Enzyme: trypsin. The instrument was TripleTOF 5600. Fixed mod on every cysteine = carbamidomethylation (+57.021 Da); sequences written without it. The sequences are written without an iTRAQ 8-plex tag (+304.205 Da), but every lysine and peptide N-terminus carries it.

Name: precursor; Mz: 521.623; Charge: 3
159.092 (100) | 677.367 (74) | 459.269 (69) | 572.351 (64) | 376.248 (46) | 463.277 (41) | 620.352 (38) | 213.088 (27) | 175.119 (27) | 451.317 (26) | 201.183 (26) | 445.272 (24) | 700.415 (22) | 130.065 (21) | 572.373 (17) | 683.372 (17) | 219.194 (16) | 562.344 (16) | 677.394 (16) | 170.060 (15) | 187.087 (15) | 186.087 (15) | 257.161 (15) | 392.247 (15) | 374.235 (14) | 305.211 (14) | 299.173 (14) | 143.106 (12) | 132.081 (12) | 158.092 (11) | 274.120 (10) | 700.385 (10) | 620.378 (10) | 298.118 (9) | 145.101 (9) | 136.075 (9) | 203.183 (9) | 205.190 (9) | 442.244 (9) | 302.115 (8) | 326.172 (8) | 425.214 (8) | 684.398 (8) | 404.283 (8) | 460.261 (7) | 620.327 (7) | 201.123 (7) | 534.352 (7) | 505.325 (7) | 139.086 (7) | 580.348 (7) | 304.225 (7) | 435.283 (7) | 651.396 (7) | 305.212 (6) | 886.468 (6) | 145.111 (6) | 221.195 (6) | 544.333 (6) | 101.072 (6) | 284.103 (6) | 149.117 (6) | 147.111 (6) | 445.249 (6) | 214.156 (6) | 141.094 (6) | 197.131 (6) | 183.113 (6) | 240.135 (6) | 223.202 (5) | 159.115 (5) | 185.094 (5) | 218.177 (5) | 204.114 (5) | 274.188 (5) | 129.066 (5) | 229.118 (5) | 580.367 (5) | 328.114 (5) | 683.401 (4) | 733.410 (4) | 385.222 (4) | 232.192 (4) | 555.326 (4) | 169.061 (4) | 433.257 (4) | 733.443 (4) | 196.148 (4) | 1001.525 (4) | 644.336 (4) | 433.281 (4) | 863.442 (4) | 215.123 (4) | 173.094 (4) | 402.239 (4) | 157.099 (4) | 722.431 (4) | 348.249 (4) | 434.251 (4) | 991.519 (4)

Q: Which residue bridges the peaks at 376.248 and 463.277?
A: Peak-to-peak difference 87.029; matches serine (S), residue mass 87.032.

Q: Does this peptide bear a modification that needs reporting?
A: No, none to report.

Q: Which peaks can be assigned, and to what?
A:
175.119  y1 +R
274.188  y2 +V
402.239  y3 +Q
459.269  y4 +G
572.351  y5 +I
700.415  y6 +Q
1001.525  y8 +DW
376.248  b1 +A
463.277  b2 +S
562.344  b3 +V
677.367  b4 +D
863.442  b5 +W
991.519  b6 +Q
158.092  y1-NH3
257.161  y2-NH3
385.222  y3-NH3
442.244  y4-NH3
555.326  y5-NH3
683.372  y6-NH3
445.272  b2-H2O
544.333  b3-H2O
348.249  a1
435.283  a2
534.352  a3
186.087  GQ internal
274.120  DW-CO internal
299.173  QIG internal
302.115  DW internal
101.072  immonium Q
159.092  immonium W
305.212  cleaved tag

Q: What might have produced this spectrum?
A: ASVDWQIGQVR - 99%